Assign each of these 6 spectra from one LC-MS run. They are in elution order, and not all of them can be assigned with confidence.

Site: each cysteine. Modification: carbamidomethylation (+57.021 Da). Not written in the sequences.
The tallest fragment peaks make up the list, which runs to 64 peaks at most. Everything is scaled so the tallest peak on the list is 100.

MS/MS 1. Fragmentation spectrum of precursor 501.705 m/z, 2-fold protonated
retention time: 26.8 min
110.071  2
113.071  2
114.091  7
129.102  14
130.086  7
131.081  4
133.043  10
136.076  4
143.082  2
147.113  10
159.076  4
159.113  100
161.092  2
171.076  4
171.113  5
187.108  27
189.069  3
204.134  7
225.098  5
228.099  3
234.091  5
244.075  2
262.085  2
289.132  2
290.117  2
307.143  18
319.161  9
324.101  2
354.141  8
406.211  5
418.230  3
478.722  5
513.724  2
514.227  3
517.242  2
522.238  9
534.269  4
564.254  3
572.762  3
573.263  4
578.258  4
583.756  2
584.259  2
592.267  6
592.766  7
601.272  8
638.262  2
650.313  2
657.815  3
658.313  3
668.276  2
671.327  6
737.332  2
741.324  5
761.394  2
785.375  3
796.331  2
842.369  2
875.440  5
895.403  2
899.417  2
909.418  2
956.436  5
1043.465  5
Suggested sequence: CTYCVN(deam)GK - very high, 99%
Mods: deamidation on N6
Interpreted peaks: 129.102 y1-H2O, 130.086 y1-NH3, 133.043 a1, 136.076 Y immonium, 147.113 y1, 187.108 y2-NH3, 204.134 y2, 234.091 a2, 244.075 b2-H2O, 262.085 b2, 319.161 y3, 418.230 y4, 578.258 y5, 741.324 y6, 842.369 y7

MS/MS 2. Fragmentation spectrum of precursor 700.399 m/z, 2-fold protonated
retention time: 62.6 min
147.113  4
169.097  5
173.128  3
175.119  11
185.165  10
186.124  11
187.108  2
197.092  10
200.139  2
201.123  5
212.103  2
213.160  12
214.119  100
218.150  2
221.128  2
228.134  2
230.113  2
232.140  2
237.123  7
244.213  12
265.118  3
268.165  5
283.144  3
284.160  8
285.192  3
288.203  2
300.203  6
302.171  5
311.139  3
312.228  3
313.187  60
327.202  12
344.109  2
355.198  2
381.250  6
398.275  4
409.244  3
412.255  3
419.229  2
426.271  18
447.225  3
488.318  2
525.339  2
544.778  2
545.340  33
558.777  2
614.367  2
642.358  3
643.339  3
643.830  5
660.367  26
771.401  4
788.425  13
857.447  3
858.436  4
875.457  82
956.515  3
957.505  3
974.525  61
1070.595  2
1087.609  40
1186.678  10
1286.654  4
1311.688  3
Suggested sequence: VNVLVSQN(deam)GSLLR - very high, 99%
Mods: deamidation on N8
Interpreted peaks: 169.097 int VS-H2O, 173.128 int SL-CO, 175.119 y1, 185.165 int VL-CO, 186.124 a2, 187.108 int VS, 197.092 b2-NH3, 201.123 int SL, 213.160 int VL, 214.119 b2, 285.192 a3, 288.203 y2, 312.228 int VLV, 313.187 b3, 327.202 int NVL, 398.275 a4, 409.244 b4-NH3, 426.271 b4, 488.318 y4, 525.339 b5, 545.340 y5, 642.358 y6-H2O, 643.339 y6-NH3, 660.367 y6, 771.401 y7-NH3, 788.425 y7, 857.447 y8-H2O, 858.436 y8-NH3, 875.457 y8, 956.515 y9-H2O, 957.505 y9-NH3, 974.525 y9, 1087.609 y10, 1186.678 y11

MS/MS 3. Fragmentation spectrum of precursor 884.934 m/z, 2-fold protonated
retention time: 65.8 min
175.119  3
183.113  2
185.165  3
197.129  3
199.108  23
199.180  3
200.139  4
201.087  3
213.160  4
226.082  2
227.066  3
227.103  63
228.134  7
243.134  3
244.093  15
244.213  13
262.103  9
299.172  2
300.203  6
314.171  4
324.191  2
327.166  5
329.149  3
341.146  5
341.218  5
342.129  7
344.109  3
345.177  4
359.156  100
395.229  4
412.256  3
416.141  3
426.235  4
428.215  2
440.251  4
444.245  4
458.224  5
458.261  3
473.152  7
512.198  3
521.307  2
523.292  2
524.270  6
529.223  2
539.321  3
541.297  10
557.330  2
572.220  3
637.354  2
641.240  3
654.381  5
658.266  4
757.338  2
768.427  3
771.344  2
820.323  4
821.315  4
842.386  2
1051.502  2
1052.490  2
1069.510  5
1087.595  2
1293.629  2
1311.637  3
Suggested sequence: QVIAEINN(deam)GEIEVPEN - high, 95%
Mods: deamidation on N8
Interpreted peaks: 185.165 int VI-CO, 197.129 int VP, 199.108 int PE-CO, 200.139 a2, 201.087 int AE, 213.160 int VI, 227.103 int PE, 228.134 b2, 243.134 int EI, 244.093 y2-H2O, 262.103 y2, 314.171 int IAE, 324.191 b3-NH3, 341.146 y3-H2O, 341.218 b3, 342.129 y3-NH3, 359.156 y3, 395.229 b4-NH3, 412.256 b4, 416.141 int NN(deam)GE, 428.215 int AEIN, 458.224 y4, 523.292 b5-H2O, 524.270 b5-NH3, 541.297 b5, 637.354 b6-NH3, 654.381 b6, 768.427 b7, 1051.502 b10-H2O, 1052.490 b10-NH3, 1069.510 b10, 1293.629 b12-H2O, 1311.637 b12

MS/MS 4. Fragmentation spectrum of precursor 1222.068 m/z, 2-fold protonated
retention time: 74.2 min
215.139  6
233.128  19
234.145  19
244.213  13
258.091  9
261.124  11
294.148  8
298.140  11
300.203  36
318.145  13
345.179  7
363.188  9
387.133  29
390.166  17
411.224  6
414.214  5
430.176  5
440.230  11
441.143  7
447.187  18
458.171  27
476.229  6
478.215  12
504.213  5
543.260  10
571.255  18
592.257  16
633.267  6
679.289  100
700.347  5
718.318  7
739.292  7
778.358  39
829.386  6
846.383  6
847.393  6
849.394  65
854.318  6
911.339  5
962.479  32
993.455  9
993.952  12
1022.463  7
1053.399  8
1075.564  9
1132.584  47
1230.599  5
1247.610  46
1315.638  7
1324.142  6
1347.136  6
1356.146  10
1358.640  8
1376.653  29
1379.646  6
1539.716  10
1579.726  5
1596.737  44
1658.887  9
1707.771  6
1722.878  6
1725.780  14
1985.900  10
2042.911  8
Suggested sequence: LTWGPYEGYEN(deam)GIIAVSNDESK - very high, 99%
Mods: deamidation on N11
Interpreted peaks: 215.139 b2, 233.128 int PY-CO, 234.145 y2, 261.124 int PY, 318.145 int GPY, 345.179 y3-H2O, 363.188 y3, 390.166 int PYE, 440.230 b4-H2O, 447.187 int GPYE, 478.215 y4, 592.257 y5, 679.289 y6, 700.347 b6-H2O, 739.292 int PYEGYE, 778.358 y7, 829.386 b7-H2O, 847.393 b7, 849.394 y8, 962.479 y9, 993.455 y18++, 993.952 y18++ isotope, 1075.564 y10, 1132.584 y11, 1247.610 y12, 1358.640 y13-H2O, 1376.653 y13, 1539.716 y14, 1596.737 y15, 1707.771 y16-H2O, 1725.780 y16, 1985.900 y18, 2042.911 y19

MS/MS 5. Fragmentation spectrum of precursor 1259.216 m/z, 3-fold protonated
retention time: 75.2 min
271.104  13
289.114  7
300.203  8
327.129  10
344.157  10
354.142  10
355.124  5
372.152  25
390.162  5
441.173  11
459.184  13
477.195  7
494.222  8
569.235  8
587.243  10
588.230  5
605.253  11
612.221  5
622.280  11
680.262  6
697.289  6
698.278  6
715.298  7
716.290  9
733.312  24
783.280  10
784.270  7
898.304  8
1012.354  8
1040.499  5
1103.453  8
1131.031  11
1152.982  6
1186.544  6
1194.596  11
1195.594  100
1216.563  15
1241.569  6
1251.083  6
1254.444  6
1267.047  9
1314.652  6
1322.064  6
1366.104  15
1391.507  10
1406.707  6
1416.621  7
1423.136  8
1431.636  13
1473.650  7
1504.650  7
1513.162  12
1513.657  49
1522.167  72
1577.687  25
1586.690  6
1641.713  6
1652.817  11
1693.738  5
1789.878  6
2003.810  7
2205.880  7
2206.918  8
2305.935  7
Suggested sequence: NSSTSQQPNTAQNLVSDLLRDDHNQNN(deam)GNGEEDY - moderate, 65%; alternatively NSSTSQQPNTAQNLVSDLLRDDHNQNNGN(deam)GEEDY - very low, 30%
Interpreted peaks, taking the likeliest candidate: 271.104 b3-H2O, 289.114 b3, 344.157 int SQQ, 372.152 b4-H2O, 390.162 b4, 459.184 b5-H2O, 477.195 b5, 587.243 b6-H2O, 588.230 b6-NH3, 605.253 b6, 612.221 y5, 715.298 b7-H2O, 716.290 b7-NH3, 733.312 b7, 783.280 y7, 898.304 y8, 1012.354 y9, 1103.453 y19++, 1152.982 y20++, 1254.444 y11, 1322.064 y23-NH3++, 1366.104 y24++, 1391.507 y12, 1416.621 y25++, 1473.650 y26++, 1513.162 y27-H2O++, 1513.657 y27-NH3++, 1522.167 y27++, 1577.687 y28-NH3++, 1641.713 y29-NH3++, 1693.738 y30++, 2003.810 y17, 2205.880 y19

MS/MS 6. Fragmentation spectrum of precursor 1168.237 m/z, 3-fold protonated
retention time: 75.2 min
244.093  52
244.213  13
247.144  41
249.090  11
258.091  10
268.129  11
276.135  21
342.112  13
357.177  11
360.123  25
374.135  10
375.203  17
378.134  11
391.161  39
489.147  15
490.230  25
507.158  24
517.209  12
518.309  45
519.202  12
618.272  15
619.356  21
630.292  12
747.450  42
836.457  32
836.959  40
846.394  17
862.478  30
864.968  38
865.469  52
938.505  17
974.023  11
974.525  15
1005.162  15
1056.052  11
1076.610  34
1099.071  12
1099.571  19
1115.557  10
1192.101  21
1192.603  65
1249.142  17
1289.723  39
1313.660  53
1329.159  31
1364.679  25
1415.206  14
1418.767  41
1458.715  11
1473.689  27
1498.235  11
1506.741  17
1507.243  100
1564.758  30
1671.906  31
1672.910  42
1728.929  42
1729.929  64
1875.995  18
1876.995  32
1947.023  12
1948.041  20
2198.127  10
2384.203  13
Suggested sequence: VFQDPSTACIGESYAFGPGVEGGVTIDKTPVFR picked at isotope +1 - very high, 99%
Mods: only the fixed ones
Interpreted peaks: 244.093 int EGG, 247.144 b2, 276.135 int AFG, 357.177 int PSTA, 375.203 b3, 391.161 int FQD, 490.230 b4, 517.209 int PSTAC, 518.309 y4, 619.356 y5, 630.292 int PSTACI, 747.450 y6, 836.457 y16++, 836.959 y16++ isotope, 846.394 b8, 862.478 y7, 864.968 y17++, 865.469 y17++ isotope, 938.505 y18++, 974.023 y19++, 974.525 y19++ isotope, 1076.610 y9, 1099.071 y21++, 1099.571 y21++ isotope, 1192.101 y23++, 1192.603 y23++ isotope, 1289.723 y12, 1418.767 y13, 1498.235 y29-NH3++, 1506.741 y29++, 1507.243 y29++ isotope, 1671.906 y16, 1672.910 y16 isotope, 1728.929 y17, 1729.929 y17 isotope, 1875.995 y18, 1876.995 y18 isotope, 1947.023 y19, 1948.041 y19 isotope

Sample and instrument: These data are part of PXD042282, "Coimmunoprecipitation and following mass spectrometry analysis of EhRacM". Organism of origin: Entamoeba histolytica HM-1:IMSS. The sample: strain: HM-1:IMSS; material: trophozoites; genotype: empty vector (pEhEx-HA mock); treatment: DSP crosslinking; medium: BIS medium; extract: anti-HA co-immunoprecipitation eluate. The protein sample was treated with trypsin for digestion. Measured on Orbitrap Fusion Lumos.